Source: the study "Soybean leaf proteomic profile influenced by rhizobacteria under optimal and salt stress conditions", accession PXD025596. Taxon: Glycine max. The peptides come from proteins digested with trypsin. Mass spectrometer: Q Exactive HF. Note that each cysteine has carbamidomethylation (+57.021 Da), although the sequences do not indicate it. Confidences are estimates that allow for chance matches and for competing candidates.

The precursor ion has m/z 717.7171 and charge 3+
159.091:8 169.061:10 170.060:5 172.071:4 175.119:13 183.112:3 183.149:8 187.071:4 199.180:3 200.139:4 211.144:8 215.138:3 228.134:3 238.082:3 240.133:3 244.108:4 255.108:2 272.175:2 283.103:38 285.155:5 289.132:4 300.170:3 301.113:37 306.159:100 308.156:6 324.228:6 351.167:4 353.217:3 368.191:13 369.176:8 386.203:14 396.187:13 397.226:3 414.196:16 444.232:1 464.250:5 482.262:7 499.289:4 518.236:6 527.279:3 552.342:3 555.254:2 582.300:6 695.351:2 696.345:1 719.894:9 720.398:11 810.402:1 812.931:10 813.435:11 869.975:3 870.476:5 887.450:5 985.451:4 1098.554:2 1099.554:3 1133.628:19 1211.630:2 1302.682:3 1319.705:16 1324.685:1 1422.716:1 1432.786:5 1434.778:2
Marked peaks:
y1: 175.12
y2: 306.16
y4: 518.24
y7: 887.45
y7²⁺: 444.23
y12²⁺: 719.89
y13²⁺: 812.93
b2: 187.07
b3: 301.11
b4: 414.20
b5: 527.28
b7: 810.40
y2-NH3: 289.13
y8-NH3: 985.45
y10-NH3: 1211.63
y11-NH3: 1324.69
b2-H2O: 169.06
b3-H2O: 283.10
b4-H2O: 396.19
b6-H2O: 695.35
a4: 386.20
a5: 499.29
int. GN: 172.07
int. PL-CO: 183.15
int. NL-CO: 200.14
int. PL: 211.14
int. NL: 228.13
int. IW-CO: 272.18
int. GNL: 285.16
int. IW: 300.17
int. PLL: 324.23
W immonium: 159.09
y12²⁺ isotope: 720.40
y13²⁺ isotope: 813.44
Peptide call: EGNLIWPLLLDNVRPDMR - 99%
Mods: none